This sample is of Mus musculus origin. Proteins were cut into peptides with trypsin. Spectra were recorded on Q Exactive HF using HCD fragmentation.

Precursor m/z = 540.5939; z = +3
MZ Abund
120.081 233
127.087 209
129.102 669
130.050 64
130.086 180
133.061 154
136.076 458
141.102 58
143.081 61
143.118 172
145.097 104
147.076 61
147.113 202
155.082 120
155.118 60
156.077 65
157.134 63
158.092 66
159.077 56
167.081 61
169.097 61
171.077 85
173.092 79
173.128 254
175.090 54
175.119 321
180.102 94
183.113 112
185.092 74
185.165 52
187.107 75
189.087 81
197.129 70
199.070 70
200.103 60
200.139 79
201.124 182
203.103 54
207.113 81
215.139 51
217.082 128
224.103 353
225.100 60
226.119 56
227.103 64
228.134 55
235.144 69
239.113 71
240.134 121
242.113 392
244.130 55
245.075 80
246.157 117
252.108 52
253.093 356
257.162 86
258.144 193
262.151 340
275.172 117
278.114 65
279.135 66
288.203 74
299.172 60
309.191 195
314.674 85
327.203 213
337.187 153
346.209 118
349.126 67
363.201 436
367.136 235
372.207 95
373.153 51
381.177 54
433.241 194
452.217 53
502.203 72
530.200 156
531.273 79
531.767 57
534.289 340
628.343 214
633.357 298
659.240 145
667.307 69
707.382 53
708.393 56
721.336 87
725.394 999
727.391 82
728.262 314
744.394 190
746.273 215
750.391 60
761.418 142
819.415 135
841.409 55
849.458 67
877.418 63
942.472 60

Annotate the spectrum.
mz,ion
129.102,y1-H2O+
130.086,y1-NH3+
136.076,imm Y
147.113,y1+
225.100,a2+
253.093,b2+
257.162,y2-H2O+
258.144,y2-NH3+
275.172,y2+
346.209,y3+
349.126,b3-H2O+
367.136,b3+
372.207,y7-H2O++
433.241,y4+
502.203,a4+
530.200,b4+
534.289,y5+
633.357,y6+
659.240,b5+
728.262,b6-H2O+
744.394,y7-NH3+
746.273,b6+
761.418,y7+

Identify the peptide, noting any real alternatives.
DHNYESIQVTSAQK (prob. 0.99)

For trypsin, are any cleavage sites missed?
Missed cleavages: none.

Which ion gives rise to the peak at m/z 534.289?
The annotation at m/z 534.289 is y5+, which stands for the last 5 residues (TSAQK), charge 1+.

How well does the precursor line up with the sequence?
+0.7 ppm, based on a calculated m/z of 540.5935.